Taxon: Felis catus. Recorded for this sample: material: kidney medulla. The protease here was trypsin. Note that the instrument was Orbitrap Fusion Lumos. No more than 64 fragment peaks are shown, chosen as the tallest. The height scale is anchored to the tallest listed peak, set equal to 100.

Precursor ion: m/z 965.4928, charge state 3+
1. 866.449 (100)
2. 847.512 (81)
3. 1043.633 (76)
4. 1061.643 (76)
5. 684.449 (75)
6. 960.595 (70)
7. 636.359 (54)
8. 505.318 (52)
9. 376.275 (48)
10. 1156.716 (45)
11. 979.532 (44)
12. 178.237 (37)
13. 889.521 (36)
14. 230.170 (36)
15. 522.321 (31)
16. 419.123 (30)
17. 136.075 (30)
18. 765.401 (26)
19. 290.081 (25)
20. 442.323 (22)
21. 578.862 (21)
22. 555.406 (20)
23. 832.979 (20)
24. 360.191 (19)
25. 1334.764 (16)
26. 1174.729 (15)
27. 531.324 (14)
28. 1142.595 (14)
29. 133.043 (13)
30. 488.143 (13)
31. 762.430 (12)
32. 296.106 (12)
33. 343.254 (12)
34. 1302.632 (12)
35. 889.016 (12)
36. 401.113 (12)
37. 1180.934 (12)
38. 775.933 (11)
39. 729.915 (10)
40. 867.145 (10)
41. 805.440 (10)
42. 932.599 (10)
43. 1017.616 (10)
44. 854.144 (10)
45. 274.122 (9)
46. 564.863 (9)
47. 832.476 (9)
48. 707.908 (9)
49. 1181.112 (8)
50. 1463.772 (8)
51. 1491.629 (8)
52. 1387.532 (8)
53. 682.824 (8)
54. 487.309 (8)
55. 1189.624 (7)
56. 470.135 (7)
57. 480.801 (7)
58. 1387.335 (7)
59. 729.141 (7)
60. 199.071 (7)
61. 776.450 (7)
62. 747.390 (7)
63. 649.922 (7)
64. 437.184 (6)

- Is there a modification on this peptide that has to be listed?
  Yes, the peptide is modified: a TMT 6/10/11-plex tag on the N-terminus, carbamidomethylation on C9, carbamidomethylation on C12 and a TMT 6/10/11-plex tag on K19.

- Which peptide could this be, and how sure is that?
  1. [+229.1629]-LVLEYLTIC[+57.0215]EEC[+57.0215]YITEMEK[+229.1629]: very high

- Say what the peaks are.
  133.043 immonium C(cam); 136.075 immonium Y; 230.170 tag ion; 274.122 internal IC[+57.0215]; 290.081 internal C[+57.0215]E; 343.254 b1; 376.275 y1; 401.113 internal C[+57.0215]EE-H2O; 419.123 internal C[+57.0215]EE; 437.184 internal C[+57.0215]YI; 442.323 b2; 487.309 y2-H2O; 505.318 y2; 555.406 b3; 636.359 y3; 684.449 b4; 747.390 y4-H2O; 765.401 y4; 847.512 b5; 866.449 y5; 932.599 a6; 960.595 b6; 979.532 y6; 1043.633 b7-H2O; 1061.643 b7; 1142.595 y7; 1156.716 b8-H2O; 1174.729 b8; 1302.632 y8; 1334.764 b9

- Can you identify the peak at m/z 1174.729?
  The peak at m/z 1174.729 is b8: the first 8 residues (LVLEYLTI), charge 1+.

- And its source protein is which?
  Glycine--tRNA ligase (A0ABI7YAH7), residues 622 to 640; it is shared, with other genes numbering 2.

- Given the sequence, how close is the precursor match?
  Expected m/z 965.4929; deviation -0.1 ppm.